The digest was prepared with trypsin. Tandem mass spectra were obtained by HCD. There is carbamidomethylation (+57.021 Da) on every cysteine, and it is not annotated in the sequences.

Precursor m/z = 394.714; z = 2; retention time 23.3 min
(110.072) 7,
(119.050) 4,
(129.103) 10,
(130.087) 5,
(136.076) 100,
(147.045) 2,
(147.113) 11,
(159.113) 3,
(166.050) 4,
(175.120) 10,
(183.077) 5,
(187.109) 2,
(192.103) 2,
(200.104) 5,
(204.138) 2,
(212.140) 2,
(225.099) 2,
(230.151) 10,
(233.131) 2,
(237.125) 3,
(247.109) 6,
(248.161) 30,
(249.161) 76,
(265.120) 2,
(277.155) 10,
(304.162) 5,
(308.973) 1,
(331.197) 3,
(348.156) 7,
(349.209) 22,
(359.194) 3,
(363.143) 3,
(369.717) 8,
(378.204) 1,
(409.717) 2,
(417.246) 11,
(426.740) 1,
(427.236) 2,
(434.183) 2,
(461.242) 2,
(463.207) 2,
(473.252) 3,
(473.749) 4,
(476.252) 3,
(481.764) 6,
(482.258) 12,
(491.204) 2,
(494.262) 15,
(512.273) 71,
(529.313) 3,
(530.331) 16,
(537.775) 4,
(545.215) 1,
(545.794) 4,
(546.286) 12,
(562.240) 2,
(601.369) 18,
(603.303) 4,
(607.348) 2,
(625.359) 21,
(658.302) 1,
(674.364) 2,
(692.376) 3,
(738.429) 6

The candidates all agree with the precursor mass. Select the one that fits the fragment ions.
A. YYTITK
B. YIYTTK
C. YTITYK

B
Matches (b and y ions) = 3 for A, 6 for B and 4 for C.

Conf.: very strong, 99%
What each peak is: 147.11: y1; 248.16: y2; 349.21: y3; 512.27: y4; 625.36: y5; 277.16: b2; 129.10: y1-H2O; 130.09: y1-NH3; 230.15: y2-H2O; 331.20: y3-H2O; 494.26: y4-H2O; 607.35: y5-H2O; 249.16: a2; 237.13: int. YT-CO; 247.11: int. YT-H2O; 265.12: int. YT; 378.20: int. IYT; 136.08: imm Y